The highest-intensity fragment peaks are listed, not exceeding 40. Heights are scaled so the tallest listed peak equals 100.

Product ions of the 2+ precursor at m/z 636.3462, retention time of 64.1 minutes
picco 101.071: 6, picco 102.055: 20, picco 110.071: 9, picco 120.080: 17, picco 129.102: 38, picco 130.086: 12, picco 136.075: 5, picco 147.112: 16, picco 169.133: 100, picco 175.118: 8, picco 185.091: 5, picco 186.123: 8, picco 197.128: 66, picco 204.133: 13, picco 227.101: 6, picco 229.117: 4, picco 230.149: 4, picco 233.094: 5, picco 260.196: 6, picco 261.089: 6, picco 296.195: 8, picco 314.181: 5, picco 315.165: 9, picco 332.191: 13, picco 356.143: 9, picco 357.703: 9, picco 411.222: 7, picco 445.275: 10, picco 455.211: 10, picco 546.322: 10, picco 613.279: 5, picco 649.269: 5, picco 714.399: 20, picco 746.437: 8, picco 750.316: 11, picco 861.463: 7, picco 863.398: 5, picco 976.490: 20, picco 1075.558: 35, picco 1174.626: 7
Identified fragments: {"y1 +K": 147.11, "y2 +G": 204.13, "y3 +Q": 332.19, "y4 +L": 445.28, "y5 +T": 546.32, "y7 +SL": 746.44, "y8 +D": 861.46, "y9 +D": 976.49, "y10 +V": 1075.56, "y11 +V": 1174.63, "b2 +PV": 197.13, "b3 +V": 296.20, "b4 +D": 411.22, "b6 +DS": 613.28, "y1-H2O": 129.10, "y1-NH3": 130.09, "y2-H2O": 186.12, "y3-H2O": 314.18, "y3-NH3": 315.17, "a2": 169.13, "Imm-Q": 101.07}
Putative peptide: PVVDDSLTLQGK, 99%
Calculated monoisotopic mass: 1270.6769 Da; Mass error: +0.8 ppm; Share of listed intensity explained: 71%; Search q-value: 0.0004; Source protein: IQ motif containing GTPase activating protein 1 (IQGAP1, A0A671W2W0); Species: Sparus aurata; Measured neutral mass: 1270.678 Da; Stretches of unproven order: none

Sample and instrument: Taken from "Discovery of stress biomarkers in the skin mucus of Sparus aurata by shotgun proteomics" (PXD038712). The sample comes from Sparus aurata. Digested with trypsin. The measurements were made on Q Exactive.